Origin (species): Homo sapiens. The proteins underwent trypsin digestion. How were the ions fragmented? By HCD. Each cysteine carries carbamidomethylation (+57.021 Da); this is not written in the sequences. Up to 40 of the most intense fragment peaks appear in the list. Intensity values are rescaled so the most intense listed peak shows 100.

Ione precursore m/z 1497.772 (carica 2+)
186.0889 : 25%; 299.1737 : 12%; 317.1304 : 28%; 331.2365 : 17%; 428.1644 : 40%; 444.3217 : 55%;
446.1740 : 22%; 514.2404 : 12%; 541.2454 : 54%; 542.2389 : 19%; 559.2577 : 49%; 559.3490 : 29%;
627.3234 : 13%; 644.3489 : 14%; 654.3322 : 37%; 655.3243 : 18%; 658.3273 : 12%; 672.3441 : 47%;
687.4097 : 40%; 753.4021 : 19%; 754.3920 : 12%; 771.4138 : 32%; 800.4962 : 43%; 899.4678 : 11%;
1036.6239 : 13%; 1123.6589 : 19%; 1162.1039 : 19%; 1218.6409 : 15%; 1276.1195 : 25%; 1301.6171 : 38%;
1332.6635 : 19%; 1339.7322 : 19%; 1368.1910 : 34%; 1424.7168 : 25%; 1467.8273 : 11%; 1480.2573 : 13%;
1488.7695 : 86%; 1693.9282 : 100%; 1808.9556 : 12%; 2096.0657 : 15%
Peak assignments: int(GQ) at 186.0889, int(GQL) at 299.1737, int(MGQ) at 317.1304, y3 at 331.2365, b4-H2O at 428.1644, y4 at 444.3217, b4 at 446.1740, b5-H2O at 541.2454, b5 at 559.2577, y5 at 559.3490, a6 at 644.3489, b6-H2O at 654.3322, b6 at 672.3441, y6 at 687.4097, b7-H2O at 753.4021, b7-NH3 at 754.3920, b7 at 771.4138, y7 at 800.4962, b8 at 899.4678, y9 at 1036.6239, y10 at 1123.6589, y21++ at 1162.1039, y22++ at 1218.6409, b23++ at 1276.1195, b12 at 1301.6171, b24++ at 1332.6635, y12 at 1339.7322, b26++ at 1424.7168, y13 at 1467.8273, p-H2O++ at 1488.7695, y15 at 1693.9282, y16 at 1808.9556, y19 at 2096.0657
First choice: EMGQLIVQSAEDPEKSESHVIQDIALK - 99%
Modifications: none
Elemental formula: C128H212N34O46S
Bond coverage: 17 of 26
Species: Homo sapiens
Observed mass: 2993.529 Da
Order not shown by the fragments: E1-Q4, S9-E11, P13-E14, S16-E17, H19-V20, A25-L26